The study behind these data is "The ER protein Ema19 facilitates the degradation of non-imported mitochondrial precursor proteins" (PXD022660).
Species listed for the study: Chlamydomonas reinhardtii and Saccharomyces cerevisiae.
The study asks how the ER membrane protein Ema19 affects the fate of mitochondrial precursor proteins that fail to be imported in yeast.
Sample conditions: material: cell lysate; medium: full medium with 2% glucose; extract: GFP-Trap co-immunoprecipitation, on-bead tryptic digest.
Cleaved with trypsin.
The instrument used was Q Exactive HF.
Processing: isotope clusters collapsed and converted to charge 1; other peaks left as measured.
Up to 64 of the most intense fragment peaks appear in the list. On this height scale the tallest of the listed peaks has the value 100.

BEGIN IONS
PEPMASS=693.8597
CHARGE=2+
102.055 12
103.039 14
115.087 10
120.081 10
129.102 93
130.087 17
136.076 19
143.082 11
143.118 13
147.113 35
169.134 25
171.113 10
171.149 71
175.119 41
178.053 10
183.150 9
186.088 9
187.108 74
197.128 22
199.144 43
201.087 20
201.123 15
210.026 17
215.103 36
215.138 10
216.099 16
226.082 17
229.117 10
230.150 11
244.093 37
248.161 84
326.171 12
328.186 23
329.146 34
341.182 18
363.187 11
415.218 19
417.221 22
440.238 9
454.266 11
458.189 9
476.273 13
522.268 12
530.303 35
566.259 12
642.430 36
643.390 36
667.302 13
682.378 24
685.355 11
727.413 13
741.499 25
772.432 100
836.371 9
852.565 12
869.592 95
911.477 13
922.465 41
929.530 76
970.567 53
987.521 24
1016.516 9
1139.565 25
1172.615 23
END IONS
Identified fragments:
ion	m/z
immonium E	102.055
y(1)-H2O	129.102
y(1)-NH3	130.087
y(1)	147.113
a(2)	187.108
b(2)	215.103
y(2)-H2O	230.150
y(2)	248.161
b(3)	329.146
internal PDK	341.182
y(3)	363.187
internal PDKI	454.266
b(4)	458.189
y(4)	476.273
internal PDKILD	682.378
y(8)	929.530
b(10)	1139.565
y(10)	1172.615
Peptide matches:
1. DVNEPDKILDTK: 99%
Modifications: none
Theoretical neutral mass: 1385.7038 Da
Mass error: +0.7 ppm
Cleavages seen: 7 of 11
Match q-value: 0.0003